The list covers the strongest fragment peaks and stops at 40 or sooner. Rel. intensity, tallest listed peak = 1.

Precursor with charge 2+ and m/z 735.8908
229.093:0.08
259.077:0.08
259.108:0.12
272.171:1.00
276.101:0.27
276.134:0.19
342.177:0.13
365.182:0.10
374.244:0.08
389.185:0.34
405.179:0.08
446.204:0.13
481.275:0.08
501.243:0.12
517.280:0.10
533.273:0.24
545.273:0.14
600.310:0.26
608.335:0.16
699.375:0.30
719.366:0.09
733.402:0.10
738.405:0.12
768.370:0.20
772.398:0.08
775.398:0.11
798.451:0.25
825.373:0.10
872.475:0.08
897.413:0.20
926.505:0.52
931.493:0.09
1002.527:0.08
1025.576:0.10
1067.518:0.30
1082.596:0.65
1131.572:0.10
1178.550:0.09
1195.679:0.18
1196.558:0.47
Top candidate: M[Oxidation]QLGVQVVVNDPR (confidence 0.99)
Explained intensity: 58%
Bond coverage: 9 of 12
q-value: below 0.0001
Peaks accounted for: 259.077 is b2-NH3; 272.171 is y2; 276.101 is b2; 389.185 is b3; 446.204 is b4; 481.275 is b5-CH4SO; 501.243 is y4; 517.280 is a5; 545.273 is b5; 600.310 is y5; 699.375 is y6; 772.398 is b7; 798.451 is y7; 926.505 is y8; 1025.576 is y9; 1082.596 is y10; 1195.679 is y11
Further peaks fit a co-eluting peptide: NNLEAGVIEPAMSK/2 at m/z 736.87, with 229.093 is b2; 342.177 is b3; 365.182 is y3; 533.273 is y5; 775.398 is y7; 931.493 is y9; 1002.527 is y10; 1131.572 is y11

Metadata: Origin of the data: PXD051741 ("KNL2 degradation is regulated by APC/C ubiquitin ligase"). The sample derives from Arabidopsis thaliana. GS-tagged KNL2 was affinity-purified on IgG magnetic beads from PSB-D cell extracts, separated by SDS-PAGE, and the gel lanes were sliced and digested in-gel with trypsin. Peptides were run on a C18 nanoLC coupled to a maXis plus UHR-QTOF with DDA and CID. Experimental condition: extract: IgG bead affinity purification, in-gel tryptic digest. Digestion protease: trypsin. Note that the instrument was maXis.